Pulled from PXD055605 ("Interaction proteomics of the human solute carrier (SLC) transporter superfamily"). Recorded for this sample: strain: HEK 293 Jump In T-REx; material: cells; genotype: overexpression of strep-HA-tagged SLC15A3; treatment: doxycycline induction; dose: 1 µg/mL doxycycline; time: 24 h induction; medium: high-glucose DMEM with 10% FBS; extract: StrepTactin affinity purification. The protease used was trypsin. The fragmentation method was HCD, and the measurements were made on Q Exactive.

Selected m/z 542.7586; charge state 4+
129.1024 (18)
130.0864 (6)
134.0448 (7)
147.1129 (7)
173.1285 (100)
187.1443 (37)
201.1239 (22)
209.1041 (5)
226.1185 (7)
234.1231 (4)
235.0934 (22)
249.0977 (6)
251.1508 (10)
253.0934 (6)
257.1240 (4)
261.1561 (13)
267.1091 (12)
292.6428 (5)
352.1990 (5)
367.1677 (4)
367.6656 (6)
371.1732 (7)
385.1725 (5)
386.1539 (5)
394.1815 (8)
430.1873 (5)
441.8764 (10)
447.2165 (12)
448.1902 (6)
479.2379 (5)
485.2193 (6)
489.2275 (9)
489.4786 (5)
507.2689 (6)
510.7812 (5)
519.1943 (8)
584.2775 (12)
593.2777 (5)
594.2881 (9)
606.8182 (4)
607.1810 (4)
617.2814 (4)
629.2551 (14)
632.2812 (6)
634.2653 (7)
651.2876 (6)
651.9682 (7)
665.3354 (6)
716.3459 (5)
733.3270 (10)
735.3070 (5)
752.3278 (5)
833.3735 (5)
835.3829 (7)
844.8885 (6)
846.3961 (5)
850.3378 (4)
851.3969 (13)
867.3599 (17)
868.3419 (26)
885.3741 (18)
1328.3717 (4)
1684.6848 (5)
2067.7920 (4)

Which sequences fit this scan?
TIHEHDLHAAAHNHHGENK
Chance of being right: 0.99

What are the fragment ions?
147.1129 -> y1; 261.1561 -> y2; 447.2165 -> y4; 584.2775 -> y5; 292.6428 -> y5++; 835.3829 -> y7; 593.2777 -> y11++; 479.2379 -> y13+++; 651.9682 -> y17+++; 489.2275 -> y17++++; 352.1990 -> b3; 733.3270 -> b6; 367.1677 -> b6++; 129.1024 -> y1-H2O; 130.0864 -> y1-NH3; 430.1873 -> y4-NH3; 187.1443 -> a2; 394.1815 -> int(AAHN); 519.1943 -> int(HEHD); 489.4786 -> y17++++ 13C